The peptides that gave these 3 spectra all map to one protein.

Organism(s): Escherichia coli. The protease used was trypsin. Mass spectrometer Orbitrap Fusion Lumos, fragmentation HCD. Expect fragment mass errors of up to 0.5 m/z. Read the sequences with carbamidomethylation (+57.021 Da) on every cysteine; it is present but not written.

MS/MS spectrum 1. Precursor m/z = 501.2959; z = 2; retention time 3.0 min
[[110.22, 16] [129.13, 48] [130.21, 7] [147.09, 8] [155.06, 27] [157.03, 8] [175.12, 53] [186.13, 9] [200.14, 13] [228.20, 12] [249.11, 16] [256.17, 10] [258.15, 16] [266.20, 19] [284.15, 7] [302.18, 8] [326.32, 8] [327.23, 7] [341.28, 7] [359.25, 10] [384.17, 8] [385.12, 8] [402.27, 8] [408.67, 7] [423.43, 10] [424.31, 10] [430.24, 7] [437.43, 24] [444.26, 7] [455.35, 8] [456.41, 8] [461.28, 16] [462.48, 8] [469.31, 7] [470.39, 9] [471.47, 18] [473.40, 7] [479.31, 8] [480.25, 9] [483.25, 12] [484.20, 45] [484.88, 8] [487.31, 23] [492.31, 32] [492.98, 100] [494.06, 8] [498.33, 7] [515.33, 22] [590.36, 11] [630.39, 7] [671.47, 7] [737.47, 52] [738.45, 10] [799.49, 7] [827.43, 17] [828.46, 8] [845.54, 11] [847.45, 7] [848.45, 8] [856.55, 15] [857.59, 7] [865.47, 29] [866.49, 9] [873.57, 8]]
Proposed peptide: KGSVDAIRR
Reliability: 99%
What each peak is: y1 175.12, y3 444.26, y4 515.33, y4++ 258.15, y5 630.39, y7++ 408.67, y8 873.57, y8++ 437.43, b2 186.13, b5 487.31, b7 671.47, b8 827.43, y1-H2O 157.03, y4-NH3 498.33, y8-NH3 856.55, b3-NH3 256.17, b5-H2O 469.31, precursor-H2O++ 492.31, b8 isotope 828.46, y8-NH3 isotope 857.59

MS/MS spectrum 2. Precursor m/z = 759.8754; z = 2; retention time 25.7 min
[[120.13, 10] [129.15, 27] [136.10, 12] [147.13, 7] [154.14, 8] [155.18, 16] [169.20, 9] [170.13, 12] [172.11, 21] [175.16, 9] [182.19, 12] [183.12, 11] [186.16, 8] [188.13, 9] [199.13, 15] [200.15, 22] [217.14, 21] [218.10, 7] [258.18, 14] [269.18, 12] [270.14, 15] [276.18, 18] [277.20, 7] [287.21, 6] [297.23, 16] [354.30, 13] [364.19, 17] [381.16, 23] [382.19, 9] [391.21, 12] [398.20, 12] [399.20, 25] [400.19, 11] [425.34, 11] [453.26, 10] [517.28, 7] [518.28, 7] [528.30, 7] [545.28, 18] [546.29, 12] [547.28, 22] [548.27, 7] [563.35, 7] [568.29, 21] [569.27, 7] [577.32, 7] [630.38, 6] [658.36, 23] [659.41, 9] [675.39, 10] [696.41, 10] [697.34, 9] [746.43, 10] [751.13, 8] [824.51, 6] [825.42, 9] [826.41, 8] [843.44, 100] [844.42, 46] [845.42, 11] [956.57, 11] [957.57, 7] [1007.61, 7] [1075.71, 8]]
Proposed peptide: QASEFIPAQGVDEK
Reliability: 99%
What each peak is: y1 147.13, y2 276.18, y3 391.21, y5 547.28, y6 675.39, y7 746.43, y8 843.44, y9 956.57, b2 200.15, b3 287.21, b5 563.35, y1-H2O 129.15, y2-H2O 258.18, y8-H2O 825.42, b2-H2O 182.19, b3-H2O 269.18, b3-NH3 270.14, b4-H2O 398.20, b4-NH3 399.20, b5-H2O 545.28, a2 172.11, b6-H2O or y6-NH3 658.36, precursor-H2O++ 751.13, imm(F) 120.13, y5 isotope 548.27, y9 isotope 957.57

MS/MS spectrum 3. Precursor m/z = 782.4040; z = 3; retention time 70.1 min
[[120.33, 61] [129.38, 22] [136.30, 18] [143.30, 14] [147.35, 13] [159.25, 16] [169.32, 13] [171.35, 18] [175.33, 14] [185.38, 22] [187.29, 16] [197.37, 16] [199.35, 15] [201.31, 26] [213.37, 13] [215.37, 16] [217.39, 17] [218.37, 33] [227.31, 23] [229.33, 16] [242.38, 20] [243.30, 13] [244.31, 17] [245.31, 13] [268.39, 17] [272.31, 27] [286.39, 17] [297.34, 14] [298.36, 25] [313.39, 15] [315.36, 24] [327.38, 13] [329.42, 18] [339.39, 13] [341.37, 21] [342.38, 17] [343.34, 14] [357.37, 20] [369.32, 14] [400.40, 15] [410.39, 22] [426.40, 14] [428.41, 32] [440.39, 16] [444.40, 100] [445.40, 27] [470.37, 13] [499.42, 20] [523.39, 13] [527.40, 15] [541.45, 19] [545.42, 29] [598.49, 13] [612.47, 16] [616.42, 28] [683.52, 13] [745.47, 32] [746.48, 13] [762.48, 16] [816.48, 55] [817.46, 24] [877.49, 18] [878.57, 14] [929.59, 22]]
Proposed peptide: LTAAAIAAEAGVDDFLAEATPEAK
Reliability: 99%
What each peak is: y1 147.35, y2 218.37, y4 444.40, y5 545.42, y6 616.42, y7 745.47, y8 816.48, y9 929.59, b4 357.37, b5 428.41, b6 541.45, b7 612.47, b8 683.52, y5-H2O 527.40, b5-H2O 410.39, b6-H2O 523.39, a2 187.29, a5 400.40, imm(F) 120.33, y4 isotope 445.40, y7 isotope 746.48, y8 isotope 817.46

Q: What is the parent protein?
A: Potassium-transporting ATPase ATP-binding subunit (kdpB, Q8X9F9).

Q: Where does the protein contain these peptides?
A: QASEFIPAQGVDEK (318-331), KGSVDAIRR (395-403), LTAAAIAAEAGVDDFLAEATPEAK (476-499).

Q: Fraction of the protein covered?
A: 7%, that is 47 of 682 residues.